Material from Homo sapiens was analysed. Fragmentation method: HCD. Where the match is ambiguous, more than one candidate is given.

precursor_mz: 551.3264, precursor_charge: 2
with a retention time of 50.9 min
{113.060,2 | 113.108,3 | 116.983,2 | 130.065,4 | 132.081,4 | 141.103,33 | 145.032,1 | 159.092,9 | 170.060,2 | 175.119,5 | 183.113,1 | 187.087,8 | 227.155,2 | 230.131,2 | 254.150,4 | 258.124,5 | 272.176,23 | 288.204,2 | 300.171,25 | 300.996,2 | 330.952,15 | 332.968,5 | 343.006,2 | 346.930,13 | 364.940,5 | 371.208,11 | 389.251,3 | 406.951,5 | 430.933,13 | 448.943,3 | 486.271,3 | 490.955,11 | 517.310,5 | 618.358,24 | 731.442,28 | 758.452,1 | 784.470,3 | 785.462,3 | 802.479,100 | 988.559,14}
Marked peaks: 175.119 = y1 | 288.204 = y2 | 389.251 = y3 | 517.310 = y4 | 618.358 = y5 | 731.442 = y6 | 802.479 = y7 | 988.559 = y8 | 300.171 = b2 | 371.208 = b3 | 784.470 = y7-18 | 486.271 = y8-17(2+) | 272.176 = a2 | 230.131 = int WA-28 | 258.124 = int WA | 159.092 = Imm-W
First choice: IWALTQTLR [99%]
Modifications: none; Molecular formula: C51H84N14O13; Error: +3.6 ppm